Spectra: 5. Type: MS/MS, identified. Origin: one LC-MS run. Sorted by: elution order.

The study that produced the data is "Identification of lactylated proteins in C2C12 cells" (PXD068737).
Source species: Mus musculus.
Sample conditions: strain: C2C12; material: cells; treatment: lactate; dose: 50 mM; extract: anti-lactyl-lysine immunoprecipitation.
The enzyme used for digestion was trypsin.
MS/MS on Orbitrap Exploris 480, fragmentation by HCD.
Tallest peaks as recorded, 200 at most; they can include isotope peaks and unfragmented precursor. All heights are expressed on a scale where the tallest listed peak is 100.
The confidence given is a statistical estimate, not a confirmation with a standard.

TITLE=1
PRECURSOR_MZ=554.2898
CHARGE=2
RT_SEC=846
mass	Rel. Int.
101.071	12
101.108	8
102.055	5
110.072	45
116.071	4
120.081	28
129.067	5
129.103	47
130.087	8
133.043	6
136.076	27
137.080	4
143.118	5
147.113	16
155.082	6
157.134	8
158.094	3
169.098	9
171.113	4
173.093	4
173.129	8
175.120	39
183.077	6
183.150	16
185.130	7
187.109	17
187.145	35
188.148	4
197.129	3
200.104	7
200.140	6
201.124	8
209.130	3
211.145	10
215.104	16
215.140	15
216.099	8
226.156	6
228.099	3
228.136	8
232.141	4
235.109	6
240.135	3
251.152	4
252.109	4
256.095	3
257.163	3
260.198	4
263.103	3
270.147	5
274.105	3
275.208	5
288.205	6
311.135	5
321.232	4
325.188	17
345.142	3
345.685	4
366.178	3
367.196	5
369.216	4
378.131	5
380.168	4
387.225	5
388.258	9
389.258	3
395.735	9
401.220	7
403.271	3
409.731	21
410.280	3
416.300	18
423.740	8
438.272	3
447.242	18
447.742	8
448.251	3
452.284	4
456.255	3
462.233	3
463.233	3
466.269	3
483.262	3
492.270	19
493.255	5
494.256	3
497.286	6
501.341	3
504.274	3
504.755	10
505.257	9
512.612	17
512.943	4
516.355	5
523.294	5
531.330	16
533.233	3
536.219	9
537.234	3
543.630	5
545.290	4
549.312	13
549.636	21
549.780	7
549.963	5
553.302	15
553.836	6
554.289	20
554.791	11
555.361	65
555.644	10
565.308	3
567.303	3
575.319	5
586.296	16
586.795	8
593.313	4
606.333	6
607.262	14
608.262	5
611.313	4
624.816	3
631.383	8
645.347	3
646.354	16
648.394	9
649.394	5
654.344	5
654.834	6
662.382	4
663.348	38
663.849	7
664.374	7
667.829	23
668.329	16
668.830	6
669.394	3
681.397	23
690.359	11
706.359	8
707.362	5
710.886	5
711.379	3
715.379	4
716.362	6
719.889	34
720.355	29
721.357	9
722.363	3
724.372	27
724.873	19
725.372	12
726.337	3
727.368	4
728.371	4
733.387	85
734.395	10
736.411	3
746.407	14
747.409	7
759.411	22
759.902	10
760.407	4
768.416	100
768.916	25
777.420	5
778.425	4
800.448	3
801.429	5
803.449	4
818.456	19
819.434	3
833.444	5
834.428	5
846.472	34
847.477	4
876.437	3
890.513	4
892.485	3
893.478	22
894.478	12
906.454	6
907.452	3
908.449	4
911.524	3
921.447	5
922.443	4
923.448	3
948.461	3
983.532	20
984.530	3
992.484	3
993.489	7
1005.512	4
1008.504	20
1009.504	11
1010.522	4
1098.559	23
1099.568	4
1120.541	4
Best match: VDFDDIQKK (prob. 0.90)
Labelled peaks:
- 101.07: imm. Q
- 101.11: imm. K
- 120.08: imm. F
- 129.10: y1-H2O
- 130.09: y1-NH3
- 147.11: y1
- 187.11: a2
- 215.10: b2
- 275.21: y2
- 403.27: y3
- 447.24: y7²⁺
- 447.74: y7²⁺ 13C
- 504.76: y8²⁺
- 505.26: y8²⁺ 13C
- 516.36: y4
- 545.29: precursor-H2O²⁺
- 554.29: precursor²⁺
- 554.79: precursor²⁺ 13C
- 631.38: y5
- 746.41: y6
- 747.41: y6 13C
- 893.48: y7
- 894.48: y7 13C
- 1008.50: y8
- 1009.50: y8 13C
Probable co-eluting peptide: ISSVLAGGSC[+57.0215]R, charge 2, m/z 553.79; its peaks: y1 175.12, b2 201.12, b4 387.23, y6 607.26, y9 906.45, y10 993.49

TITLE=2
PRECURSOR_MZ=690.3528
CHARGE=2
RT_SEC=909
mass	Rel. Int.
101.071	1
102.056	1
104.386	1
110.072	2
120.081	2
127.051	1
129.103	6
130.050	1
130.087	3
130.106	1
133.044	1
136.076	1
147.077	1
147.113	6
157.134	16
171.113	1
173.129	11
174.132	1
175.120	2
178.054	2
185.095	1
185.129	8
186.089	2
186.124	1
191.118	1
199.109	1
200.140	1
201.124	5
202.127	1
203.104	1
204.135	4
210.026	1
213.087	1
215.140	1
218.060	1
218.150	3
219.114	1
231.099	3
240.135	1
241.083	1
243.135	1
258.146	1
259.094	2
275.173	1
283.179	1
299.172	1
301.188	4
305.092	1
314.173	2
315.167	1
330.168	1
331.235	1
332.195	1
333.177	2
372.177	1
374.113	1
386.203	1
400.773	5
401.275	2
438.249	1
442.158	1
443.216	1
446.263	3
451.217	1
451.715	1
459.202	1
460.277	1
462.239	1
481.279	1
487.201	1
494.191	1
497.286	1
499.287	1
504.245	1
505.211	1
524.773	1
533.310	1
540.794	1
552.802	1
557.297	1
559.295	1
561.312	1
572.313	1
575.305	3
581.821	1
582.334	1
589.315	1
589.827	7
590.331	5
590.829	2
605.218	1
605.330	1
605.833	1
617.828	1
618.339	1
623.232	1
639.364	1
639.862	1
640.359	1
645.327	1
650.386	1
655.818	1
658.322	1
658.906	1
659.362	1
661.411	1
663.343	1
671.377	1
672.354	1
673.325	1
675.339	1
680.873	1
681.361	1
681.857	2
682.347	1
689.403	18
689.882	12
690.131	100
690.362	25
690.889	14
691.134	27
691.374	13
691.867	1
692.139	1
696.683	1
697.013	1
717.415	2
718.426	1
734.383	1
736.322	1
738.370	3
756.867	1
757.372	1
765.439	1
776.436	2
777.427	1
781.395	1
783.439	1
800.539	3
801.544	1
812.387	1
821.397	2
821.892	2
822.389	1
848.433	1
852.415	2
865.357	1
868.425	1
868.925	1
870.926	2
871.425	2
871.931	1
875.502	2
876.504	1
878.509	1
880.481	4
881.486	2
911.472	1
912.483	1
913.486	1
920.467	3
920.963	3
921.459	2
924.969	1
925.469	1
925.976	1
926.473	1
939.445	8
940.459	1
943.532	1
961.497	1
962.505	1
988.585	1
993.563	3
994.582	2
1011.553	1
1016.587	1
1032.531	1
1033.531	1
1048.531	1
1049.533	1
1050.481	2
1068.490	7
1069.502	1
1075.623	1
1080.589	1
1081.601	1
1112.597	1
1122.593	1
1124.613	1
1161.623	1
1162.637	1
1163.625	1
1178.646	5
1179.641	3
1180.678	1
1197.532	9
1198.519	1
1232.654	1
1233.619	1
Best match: C[+57.0215]GSSLVDKPFAAK (prob. 0.90)
Labelled peaks:
- 120.08: imm. F
- 129.10: y1-H2O
- 130.09: y1-NH3
- 130.11: y1-H2O 13C
- 133.04: a1
- 147.11: y1
- 200.14: y2-H2O
- 201.12: y2-NH3
- 202.13: y2-NH3 13C
- 218.06: b2
- 218.15: y2
- 305.09: b3
- 374.11: b4-H2O
- 438.25: y8²⁺
- 487.20: b5-H2O
- 505.21: b5
- 533.31: y5
- 661.41: y6
- 776.44: y7
- 875.50: y8
- 876.50: y8 13C
- 988.59: y9
- 1075.62: y10
Probable co-eluting peptide: ALEESNYELEGK, charge 2, m/z 691.33; its peaks: b2 185.13, y2 204.14, b3 314.17, y3 333.18, b4 443.22, y4 446.26, y5 575.31, y6 738.37, y7 852.42, y8 939.45, y9 1068.49, y10 1197.53

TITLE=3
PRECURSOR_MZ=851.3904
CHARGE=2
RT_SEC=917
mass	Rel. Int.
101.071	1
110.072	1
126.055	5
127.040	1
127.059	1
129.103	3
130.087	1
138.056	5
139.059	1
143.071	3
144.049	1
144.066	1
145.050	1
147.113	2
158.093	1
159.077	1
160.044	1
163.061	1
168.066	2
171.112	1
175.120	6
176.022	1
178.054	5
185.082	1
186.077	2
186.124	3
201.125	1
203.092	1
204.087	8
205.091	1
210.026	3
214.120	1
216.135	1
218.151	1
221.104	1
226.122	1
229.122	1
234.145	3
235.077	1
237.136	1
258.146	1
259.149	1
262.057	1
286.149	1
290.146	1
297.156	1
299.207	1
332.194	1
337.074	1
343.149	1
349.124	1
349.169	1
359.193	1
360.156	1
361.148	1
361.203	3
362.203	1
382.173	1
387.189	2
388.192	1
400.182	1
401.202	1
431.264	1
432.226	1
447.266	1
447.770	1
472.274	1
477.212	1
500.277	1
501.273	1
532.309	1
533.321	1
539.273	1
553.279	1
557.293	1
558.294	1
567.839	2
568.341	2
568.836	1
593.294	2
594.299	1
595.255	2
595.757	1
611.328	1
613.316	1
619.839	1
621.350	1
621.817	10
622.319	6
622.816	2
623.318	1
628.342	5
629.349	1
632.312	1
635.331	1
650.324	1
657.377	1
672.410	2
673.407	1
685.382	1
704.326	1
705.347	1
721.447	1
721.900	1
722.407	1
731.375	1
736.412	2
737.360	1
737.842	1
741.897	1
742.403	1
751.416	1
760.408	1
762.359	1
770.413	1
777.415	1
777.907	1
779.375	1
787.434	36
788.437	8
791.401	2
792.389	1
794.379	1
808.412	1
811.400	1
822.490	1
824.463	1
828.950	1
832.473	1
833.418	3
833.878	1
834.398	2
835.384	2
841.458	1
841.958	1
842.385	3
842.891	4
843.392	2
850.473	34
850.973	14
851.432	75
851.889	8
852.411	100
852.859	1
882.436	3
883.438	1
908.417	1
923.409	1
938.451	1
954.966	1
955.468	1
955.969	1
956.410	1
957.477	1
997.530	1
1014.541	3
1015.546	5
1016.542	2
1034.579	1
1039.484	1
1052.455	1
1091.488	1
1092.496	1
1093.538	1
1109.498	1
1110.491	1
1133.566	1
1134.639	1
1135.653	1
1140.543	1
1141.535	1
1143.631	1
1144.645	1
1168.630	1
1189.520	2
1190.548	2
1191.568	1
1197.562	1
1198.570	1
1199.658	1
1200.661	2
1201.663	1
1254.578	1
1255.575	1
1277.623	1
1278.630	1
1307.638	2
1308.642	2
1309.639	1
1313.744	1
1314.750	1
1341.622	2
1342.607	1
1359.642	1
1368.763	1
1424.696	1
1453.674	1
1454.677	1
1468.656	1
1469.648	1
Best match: EVNGIHEESNPFDSK (prob. 0.90)
Labelled peaks:
- 110.07: imm. H
- 129.10: y1-H2O
- 130.09: y1-NH3
- 147.11: y1
- 201.13: a2
- 216.14: y2-H2O
- 229.12: b2
- 234.15: y2
- 349.17: y3
- 382.17: b4-H2O
- 400.18: b4
- 593.29: y5
- 594.30: y5 13C
- 595.26: y10²⁺
- 595.76: y10²⁺ 13C
- 632.31: b6-H2O
- 650.32: b6
- 762.36: b7-NH3
- 779.38: b7
- 794.38: y7
- 842.39: precursor-H2O²⁺
- 842.89: precursor-H2O²⁺ 13C
- 843.39: precursor-H2O²⁺ 13C2
- 908.42: b8
- 923.41: y8
- 1052.46: y9
- 1091.49: b10-H2O
- 1092.50: b10-H2O 13C
- 1109.50: b10
- 1189.52: y10
- 1341.62: y12-H2O
- 1342.61: y12-NH3
- 1359.64: y12
- 1468.66: b13
- 1469.65: b13 13C

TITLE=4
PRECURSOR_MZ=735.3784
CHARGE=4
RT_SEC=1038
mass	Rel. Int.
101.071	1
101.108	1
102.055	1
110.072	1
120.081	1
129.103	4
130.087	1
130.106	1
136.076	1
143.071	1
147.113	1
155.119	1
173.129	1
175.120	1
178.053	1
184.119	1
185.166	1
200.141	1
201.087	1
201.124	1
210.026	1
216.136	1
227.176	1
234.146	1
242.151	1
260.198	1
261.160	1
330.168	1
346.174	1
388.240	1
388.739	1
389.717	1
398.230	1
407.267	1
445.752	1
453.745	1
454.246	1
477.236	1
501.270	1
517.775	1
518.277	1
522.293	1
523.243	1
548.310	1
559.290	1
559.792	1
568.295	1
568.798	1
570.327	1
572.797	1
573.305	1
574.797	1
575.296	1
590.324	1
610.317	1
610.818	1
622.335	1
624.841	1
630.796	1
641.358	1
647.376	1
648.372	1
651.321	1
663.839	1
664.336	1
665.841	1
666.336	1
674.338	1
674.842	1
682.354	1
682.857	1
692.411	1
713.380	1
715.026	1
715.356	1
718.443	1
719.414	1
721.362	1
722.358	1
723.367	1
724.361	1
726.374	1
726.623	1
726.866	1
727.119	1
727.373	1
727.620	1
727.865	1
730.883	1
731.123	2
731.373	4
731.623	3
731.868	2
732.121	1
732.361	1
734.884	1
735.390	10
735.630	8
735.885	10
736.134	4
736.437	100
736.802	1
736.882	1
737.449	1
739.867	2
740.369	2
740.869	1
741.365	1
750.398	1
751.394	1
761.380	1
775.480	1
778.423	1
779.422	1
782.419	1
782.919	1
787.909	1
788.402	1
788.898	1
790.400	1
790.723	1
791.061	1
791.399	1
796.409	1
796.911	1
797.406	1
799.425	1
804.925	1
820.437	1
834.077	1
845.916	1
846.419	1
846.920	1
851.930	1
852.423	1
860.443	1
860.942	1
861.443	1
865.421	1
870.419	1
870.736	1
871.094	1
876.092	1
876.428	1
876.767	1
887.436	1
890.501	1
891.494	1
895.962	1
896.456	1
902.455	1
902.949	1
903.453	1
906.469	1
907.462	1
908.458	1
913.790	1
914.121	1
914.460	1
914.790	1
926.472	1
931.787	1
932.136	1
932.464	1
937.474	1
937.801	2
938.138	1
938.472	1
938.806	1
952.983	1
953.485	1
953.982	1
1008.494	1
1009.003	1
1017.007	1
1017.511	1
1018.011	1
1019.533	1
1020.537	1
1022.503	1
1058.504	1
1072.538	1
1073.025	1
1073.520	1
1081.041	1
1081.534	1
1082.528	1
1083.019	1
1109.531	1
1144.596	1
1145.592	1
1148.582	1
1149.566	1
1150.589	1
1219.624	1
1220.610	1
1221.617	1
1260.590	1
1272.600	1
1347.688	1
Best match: KALQEAHQQTLDDLQAEEDKVNSLSK (prob. 0.99)
Labelled peaks:
- 101.07: imm. Q
- 101.11: a1
- 102.06: imm. E
- 110.07: imm. H
- 129.10: y1-H2O
- 130.09: y1-NH3
- 130.11: y1-H2O 13C
- 147.11: y1
- 173.13: int. SL-CO
- 200.14: b2
- 201.09: int. EA
- 201.12: int. SL
- 216.14: y2-H2O
- 234.15: y2
- 242.15: int. LQ
- 330.17: int. TLD
- 388.24: y7²⁺
- 388.74: y7²⁺ 13C
- 389.72: b7²⁺
- 445.75: y8²⁺
- 453.75: b8²⁺
- 454.25: b8²⁺ 13C
- 501.27: y9-H2O²⁺
- 517.78: b9²⁺
- 518.28: b9²⁺ 13C
- 548.31: y5
- 559.29: b10-H2O²⁺
- 559.79: b10-H2O²⁺ 13C
- 568.30: b10²⁺
- 568.80: b10²⁺ 13C
- 570.33: b5
- 574.80: y10²⁺
- 575.30: y10²⁺ 13C
- 610.32: y11²⁺
- 610.82: y11²⁺ 13C
- 624.84: b11²⁺
- 641.36: b6
- 647.38: y6
- 665.84: y12-NH3²⁺
- 674.34: y12²⁺
- 674.84: y12²⁺ 13C
- 682.35: b12²⁺
- 682.86: b12²⁺ 13C
- 730.88: y13²⁺
- 731.12: precursor-NH3⁴⁺
- 731.37: precursor-NH3⁴⁺ 13C
- 731.62: precursor-NH3⁴⁺ 13C2
- 731.87: precursor-NH3⁴⁺ 13C3
- 739.87: b13²⁺
- 740.37: b13²⁺ 13C
- 740.87: b13²⁺ 13C2
- 741.37: b13²⁺ 13C3
- 775.48: y7
- 778.42: b7
- 779.42: b7 13C
- 787.91: b14-NH3²⁺
- 788.40: y14²⁺
- 788.90: y14²⁺ 13C
- 790.40: y21³⁺
- 796.41: b14²⁺
- 796.91: b14²⁺ 13C
- 797.41: b14²⁺ 13C2
- 845.92: y15²⁺
- 846.42: y15²⁺ 13C
- 846.92: y15²⁺ 13C2
- 851.93: b15-NH3²⁺
- 852.42: b15-NH3²⁺ 13C
- 860.44: b15²⁺
- 860.94: b15²⁺ 13C
- 861.44: b15²⁺ 13C2
- 876.09: y23³⁺
- 876.43: y23³⁺ 13C
- 876.77: y23³⁺ 13C2
- 887.44: b16-NH3²⁺
- 890.50: y8
- 895.96: b16²⁺
- 896.46: b16²⁺ 13C
- 902.46: y16²⁺
- 902.95: y16²⁺ 13C
- 903.45: y16²⁺ 13C2
- 906.47: b8
- 913.79: y24³⁺
- 914.12: y24³⁺ 13C
- 914.46: y24³⁺ 13C2
- 914.79: y24³⁺ 13C3
- 937.47: y25³⁺
- 937.80: y25³⁺ 13C
- 938.14: y25³⁺ 13C2
- 938.47: y25³⁺ 13C3
- 952.98: y17²⁺
- 953.49: y17²⁺ 13C
- 953.98: y17²⁺ 13C2
- 1008.49: y18-NH3²⁺
- 1009.00: y18-NH3²⁺ 13C
- 1017.01: y18²⁺
- 1017.51: y18²⁺ 13C
- 1018.01: y18²⁺ 13C2
- 1019.53: y9
- 1020.54: y9 13C
- 1072.54: y19-NH3²⁺
- 1081.04: y19²⁺
- 1081.53: y19²⁺ 13C
- 1082.53: b19²⁺
- 1148.58: y10
- 1149.57: y20²⁺
- 1219.62: y11
- 1347.69: y12

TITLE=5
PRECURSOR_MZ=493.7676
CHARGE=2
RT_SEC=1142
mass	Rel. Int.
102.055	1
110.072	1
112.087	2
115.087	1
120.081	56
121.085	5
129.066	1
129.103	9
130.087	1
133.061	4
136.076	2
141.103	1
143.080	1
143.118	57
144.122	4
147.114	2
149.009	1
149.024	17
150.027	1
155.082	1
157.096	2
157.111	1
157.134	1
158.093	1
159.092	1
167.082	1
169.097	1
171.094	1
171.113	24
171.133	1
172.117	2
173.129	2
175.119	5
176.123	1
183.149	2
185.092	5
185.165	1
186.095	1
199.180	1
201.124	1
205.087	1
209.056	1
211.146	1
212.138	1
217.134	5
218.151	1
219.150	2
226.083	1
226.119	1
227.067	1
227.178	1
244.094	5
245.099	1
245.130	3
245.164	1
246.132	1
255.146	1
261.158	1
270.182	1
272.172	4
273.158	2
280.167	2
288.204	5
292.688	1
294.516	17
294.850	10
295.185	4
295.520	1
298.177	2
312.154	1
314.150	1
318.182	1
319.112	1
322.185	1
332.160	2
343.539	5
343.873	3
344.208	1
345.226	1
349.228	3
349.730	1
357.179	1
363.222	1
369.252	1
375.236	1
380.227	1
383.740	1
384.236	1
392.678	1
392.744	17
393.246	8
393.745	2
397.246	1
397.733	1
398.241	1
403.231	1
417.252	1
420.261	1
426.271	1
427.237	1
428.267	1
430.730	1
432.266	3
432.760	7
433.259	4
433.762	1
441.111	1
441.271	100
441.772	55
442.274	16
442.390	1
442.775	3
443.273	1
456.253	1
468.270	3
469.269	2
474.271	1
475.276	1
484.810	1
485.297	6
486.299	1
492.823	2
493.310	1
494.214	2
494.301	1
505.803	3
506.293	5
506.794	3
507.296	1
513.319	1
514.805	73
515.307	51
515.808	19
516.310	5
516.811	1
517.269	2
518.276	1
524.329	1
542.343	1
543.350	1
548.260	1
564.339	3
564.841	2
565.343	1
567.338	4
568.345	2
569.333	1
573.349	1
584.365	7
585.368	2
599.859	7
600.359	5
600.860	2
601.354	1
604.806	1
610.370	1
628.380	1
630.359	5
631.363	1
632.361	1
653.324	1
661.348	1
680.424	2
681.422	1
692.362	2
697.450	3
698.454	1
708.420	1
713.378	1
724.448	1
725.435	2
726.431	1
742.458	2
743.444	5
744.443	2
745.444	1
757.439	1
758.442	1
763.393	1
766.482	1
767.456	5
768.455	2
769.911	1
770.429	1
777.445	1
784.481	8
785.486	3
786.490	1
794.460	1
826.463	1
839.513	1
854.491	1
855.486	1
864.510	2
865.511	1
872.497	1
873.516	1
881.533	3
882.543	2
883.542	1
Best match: DQLLNDIR (prob. 0.85); or GGELDINLR (prob. 0.05)
More than one peptide fits the precursor and some of the fragments.
Labelled peaks for the leading candidate:
- 112.09: imm. R-NH3
- 158.09: y1-NH3
- 175.12: y1
- 176.12: y1 13C
- 226.08: b2-H2O
- 227.07: b2-NH3
- 244.09: b2
- 245.10: b2 13C
- 288.20: y2
- 357.18: b3
- 363.22: y6-H2O²⁺
- 403.23: y3
- 630.36: y5
- 631.36: y5 13C
- 632.36: y5 13C2
- 725.44: y6-H2O
- 743.44: y6
- 744.44: y6 13C
- 745.44: y6 13C2